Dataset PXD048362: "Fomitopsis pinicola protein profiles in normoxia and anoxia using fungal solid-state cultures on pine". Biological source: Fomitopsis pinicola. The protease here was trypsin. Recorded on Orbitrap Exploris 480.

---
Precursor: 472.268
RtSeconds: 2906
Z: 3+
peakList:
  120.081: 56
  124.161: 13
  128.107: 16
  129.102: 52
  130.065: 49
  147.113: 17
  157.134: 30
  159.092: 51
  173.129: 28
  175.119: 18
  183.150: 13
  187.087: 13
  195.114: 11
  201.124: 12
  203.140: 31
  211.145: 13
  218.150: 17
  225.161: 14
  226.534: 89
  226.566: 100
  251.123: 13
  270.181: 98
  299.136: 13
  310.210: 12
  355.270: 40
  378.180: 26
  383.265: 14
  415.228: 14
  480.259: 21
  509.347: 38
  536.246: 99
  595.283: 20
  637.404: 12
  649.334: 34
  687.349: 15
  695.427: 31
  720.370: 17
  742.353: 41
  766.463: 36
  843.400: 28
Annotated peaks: 147.113 (y1) | 218.150 (y2) | 378.180 (y3) | 536.246 (y5) | 649.334 (y6) | 720.370 (y7) | 509.347 (b5) | 695.427 (b6) | 766.463 (b7) | 129.102 (y1-H2O) | 201.124 (y2-NH3) | 211.145 (b4-NH3++) | 310.210 (internal PIV) | 159.092 (imm. W)
Suggested sequence: KPIVAWAIGTC(+57.02)AK
Probability: 0.99
PTMs: carbamidomethylation on C11 | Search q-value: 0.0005 | Precursor neutral mass: 1413.782 Da